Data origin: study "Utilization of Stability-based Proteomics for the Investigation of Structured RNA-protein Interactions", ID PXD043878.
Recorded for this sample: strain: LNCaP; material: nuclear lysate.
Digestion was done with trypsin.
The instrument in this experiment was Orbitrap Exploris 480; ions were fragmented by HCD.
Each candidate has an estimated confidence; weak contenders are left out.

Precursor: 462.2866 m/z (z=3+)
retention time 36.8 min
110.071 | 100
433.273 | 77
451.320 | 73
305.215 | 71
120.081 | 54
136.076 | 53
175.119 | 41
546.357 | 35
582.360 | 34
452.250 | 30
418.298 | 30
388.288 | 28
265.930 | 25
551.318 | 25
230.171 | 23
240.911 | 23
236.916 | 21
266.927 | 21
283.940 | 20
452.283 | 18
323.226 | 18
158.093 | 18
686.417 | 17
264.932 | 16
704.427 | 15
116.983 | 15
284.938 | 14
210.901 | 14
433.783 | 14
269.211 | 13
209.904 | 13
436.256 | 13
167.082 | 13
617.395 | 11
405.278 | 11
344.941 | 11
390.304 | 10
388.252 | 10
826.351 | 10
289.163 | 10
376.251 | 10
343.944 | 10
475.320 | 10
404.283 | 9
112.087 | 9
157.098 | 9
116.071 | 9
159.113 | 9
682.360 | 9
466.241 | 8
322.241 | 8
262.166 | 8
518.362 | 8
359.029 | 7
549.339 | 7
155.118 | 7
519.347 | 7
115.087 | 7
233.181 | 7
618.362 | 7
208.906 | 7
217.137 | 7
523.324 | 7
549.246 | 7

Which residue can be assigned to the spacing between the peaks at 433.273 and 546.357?
Subtraction gives 113.084, which matches the residue mass of leucine or isoleucine (L/I) (113.084).

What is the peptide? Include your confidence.
(+304.21)-QIASVMK(+304.21)
Match confidence: 99%

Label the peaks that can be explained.
  305.215 tag ion
  405.278 a1
  433.273 b1
  451.320 y1
  518.362 a2
  546.357 b2
  582.360 y2
  617.395 b3
  686.417 b4-H2O
  704.427 b4

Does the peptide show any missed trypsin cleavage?
Zero.

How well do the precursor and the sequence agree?
The calculated m/z is 462.2874, so the error is -1.8 ppm.

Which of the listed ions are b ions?
b1, b2, b3 and b4.